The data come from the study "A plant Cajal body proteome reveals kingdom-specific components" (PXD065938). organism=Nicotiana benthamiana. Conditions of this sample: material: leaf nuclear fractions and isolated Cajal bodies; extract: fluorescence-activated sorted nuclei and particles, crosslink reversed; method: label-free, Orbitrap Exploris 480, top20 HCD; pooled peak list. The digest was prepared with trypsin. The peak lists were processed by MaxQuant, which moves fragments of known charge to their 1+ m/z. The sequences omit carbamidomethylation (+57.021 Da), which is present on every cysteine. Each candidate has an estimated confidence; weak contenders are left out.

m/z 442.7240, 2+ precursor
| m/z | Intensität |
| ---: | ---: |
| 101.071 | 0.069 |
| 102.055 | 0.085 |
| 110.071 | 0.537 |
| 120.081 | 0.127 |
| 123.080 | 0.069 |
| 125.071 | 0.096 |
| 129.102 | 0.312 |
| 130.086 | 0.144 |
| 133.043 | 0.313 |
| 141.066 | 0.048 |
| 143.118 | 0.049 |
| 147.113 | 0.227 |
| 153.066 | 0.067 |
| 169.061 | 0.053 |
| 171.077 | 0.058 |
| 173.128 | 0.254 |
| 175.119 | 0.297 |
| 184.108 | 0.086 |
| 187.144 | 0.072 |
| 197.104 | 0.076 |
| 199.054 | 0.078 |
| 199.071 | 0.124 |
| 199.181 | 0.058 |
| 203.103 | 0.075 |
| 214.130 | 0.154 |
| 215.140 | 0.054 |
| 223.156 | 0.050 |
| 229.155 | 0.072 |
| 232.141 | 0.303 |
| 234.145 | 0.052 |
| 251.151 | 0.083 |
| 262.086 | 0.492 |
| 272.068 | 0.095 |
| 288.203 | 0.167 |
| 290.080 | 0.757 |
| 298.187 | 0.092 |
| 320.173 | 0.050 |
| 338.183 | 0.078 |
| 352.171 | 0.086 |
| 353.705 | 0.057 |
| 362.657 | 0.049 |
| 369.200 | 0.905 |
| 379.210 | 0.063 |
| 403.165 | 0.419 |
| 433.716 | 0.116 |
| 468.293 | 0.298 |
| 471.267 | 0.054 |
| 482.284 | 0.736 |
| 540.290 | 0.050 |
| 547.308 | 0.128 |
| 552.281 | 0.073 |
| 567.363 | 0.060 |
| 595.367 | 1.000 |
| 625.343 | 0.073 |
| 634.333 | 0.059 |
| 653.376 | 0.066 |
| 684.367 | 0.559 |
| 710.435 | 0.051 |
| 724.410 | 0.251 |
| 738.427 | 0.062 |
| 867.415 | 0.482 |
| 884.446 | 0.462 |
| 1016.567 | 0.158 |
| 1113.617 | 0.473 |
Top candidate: CELIHGR
Estimated confidence: confident
Modified residues: only the fixed ones
Calculated monoisotopic mass: 883.4334 Da
Precursor error: +0.0 ppm
Explained intensity: 58%
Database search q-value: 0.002
Cleavage: one end was not made by the enzyme
Order not fixed by the main ion series: none
Identified fragments:
595.367 → y5
369.200 → y3
290.080 → b2
482.284 → y4
110.071 → immonium H
262.086 → a2
884.446 → precursor
403.165 → b3
133.043 → a1
232.141 → y2
175.119 → y1
724.410 → y6
214.130 → y2-H2O
433.716 → precursor-H2O^2+
272.068 → b2-H2O
298.187 → y5^2+
352.171 → y3-NH3
102.055 → immonium E
251.151 → int(IH)
353.705 → y6-H2O^2+
223.156 → int(IH-CO)